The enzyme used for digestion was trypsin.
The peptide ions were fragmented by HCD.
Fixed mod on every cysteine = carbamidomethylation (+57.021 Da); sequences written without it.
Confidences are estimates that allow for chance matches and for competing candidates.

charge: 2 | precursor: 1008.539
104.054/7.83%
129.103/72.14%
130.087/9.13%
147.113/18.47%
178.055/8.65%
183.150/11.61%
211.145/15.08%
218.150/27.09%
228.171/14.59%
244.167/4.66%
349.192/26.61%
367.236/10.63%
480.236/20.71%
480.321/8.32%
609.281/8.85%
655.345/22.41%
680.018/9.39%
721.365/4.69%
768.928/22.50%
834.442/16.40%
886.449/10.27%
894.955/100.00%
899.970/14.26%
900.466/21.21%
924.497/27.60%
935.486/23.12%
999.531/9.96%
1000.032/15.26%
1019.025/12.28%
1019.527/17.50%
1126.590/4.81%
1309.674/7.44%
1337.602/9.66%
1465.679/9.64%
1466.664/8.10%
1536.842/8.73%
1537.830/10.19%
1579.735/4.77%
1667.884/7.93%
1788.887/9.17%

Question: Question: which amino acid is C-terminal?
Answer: The residue is lysine (K).

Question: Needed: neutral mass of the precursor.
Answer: (m/z − 1.00728) × 2 = 2015.063 Da.

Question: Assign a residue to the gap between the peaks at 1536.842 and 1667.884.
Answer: They sit 131.042 apart, and that matches methionine (M) (residue mass 131.040).

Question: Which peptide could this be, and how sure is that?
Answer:
1. VKPLLQVSRQEEEMMAK - 0.99

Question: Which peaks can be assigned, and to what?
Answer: 147.113 [y1]; 218.150 [y2]; 349.192 [y3]; 480.236 [y4]; 609.281 [y5]; 1465.679 [y12]; 1788.887 [y15]; 894.955 [y15++]; 228.171 [b2]; 1536.842 [b13]; 768.928 [b13++]; 1667.884 [b14]; 834.442 [b14++]; 899.970 [b15++]; 935.486 [b16++]; 129.103 [y1-H2O]; 130.087 [y1-NH3]; 886.449 [y15-NH3++]; 211.145 [b2-NH3]; 999.531 [prec-H2O++]; 1000.032 [prec-NH3++]; 104.054 [imm. M]; 900.466 [b15++ isotope]

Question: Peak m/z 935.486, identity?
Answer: You are looking at b16++ at m/z 935.486, which corresponds to the first 16 residues (VKPLLQVSRQEEEMMA), charge 2+.